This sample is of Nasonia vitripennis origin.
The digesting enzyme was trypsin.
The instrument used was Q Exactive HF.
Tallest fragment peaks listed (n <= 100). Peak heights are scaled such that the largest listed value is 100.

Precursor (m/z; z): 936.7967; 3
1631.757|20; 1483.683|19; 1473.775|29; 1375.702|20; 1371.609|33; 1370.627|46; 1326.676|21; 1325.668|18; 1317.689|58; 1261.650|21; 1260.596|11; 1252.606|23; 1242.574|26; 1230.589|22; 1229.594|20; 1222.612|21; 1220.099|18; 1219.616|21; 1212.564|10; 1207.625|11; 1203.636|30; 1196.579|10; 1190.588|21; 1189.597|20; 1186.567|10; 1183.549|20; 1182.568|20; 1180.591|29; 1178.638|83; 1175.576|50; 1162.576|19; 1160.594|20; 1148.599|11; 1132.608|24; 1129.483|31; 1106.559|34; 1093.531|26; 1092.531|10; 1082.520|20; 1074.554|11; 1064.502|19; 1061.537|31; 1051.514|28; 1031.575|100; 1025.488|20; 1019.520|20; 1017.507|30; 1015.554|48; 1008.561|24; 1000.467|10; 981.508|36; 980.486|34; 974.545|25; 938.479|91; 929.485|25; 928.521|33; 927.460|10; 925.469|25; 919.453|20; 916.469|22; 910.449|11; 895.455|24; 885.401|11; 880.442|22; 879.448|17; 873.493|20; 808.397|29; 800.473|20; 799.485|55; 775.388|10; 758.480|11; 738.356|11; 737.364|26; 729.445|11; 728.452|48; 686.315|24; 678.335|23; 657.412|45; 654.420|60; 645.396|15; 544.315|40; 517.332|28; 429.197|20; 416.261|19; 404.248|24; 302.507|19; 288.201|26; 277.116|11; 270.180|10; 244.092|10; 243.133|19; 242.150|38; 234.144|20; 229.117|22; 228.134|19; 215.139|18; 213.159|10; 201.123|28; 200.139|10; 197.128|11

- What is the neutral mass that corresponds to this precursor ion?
  Evaluating 3 × (m/z − 1.00728) gives 2807.368 Da.

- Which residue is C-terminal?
  K = lysine.

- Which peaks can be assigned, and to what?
  234.144 [y2], 404.248 [y4], 517.332 [y5], 645.396 [y6], 758.480 [y7], 873.493 [y8], 974.545 [y9], 1031.575 [y10], 1178.638 [y11], 1325.668 [y12], 1219.616 [y21^2], 242.150 [b3], 1242.574 [b11], 1370.627 [b12], 1483.683 [b13], 1082.520 [b19^2], 775.388 [y14-NH3^2], 1326.676 [y12 iso1]

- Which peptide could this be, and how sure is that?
  * AGIEDIEVHDYQLM[Oxidation]FGTDIQLGLSK (confidence 99%)

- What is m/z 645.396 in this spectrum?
  m/z 645.396 is identified as y6, representing the last 6 residues (QLGLSK), charge 1+.

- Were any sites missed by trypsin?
  No.

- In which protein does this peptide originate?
  Bleomycin hydrolase (100117484, A0A7M7H9Q7), residues 339 to 363.

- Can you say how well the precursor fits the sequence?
  Calculation gives m/z 936.7969, hence an error of -0.2 ppm.